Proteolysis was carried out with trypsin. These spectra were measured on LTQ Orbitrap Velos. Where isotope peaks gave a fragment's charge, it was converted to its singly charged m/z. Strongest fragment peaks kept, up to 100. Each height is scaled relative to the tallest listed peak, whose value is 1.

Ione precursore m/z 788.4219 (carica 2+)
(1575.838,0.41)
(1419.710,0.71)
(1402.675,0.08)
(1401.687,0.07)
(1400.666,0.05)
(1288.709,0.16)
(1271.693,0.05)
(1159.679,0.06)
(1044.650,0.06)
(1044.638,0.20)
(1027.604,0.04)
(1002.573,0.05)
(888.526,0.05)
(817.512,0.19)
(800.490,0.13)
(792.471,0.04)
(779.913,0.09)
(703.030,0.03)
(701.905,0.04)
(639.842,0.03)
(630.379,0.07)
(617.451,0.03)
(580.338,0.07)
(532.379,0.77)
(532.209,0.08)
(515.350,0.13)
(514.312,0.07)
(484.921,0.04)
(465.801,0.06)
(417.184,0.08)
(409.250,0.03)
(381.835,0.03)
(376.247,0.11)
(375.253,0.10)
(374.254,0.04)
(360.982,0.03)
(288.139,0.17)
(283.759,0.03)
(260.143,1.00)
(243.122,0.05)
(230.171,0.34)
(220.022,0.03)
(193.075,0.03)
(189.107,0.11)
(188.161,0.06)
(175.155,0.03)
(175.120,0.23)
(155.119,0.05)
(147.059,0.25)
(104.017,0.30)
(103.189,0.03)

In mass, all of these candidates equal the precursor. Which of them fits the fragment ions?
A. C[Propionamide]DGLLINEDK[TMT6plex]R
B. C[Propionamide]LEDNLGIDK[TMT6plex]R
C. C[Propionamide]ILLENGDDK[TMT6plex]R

Answer: B, C[Propionamide]LEDNLGIDK[TMT6plex]R. Looking at matched b and y ions, we get 2 for A, 11 for B and 5 for C.

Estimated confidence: 0.99
Assignments:
mz,ion
260.143,a_2
532.379,y_2
1575.838,precursor
230.171,intact tag
147.059,a_1
175.120,y_1
1044.638,y_7
817.512,y_5
288.139,b_2
1288.709,y_9
800.490,y_5-NH3
515.350,y_2-NH3
779.913,precursor-NH3++
417.184,b_3
532.209,b_4
630.379,y_3-NH3
580.338,y_8++
514.312,y_7-NH3++
465.801,y_6++
1159.679,y_8
1271.693,y_9-NH3
1027.604,y_7-NH3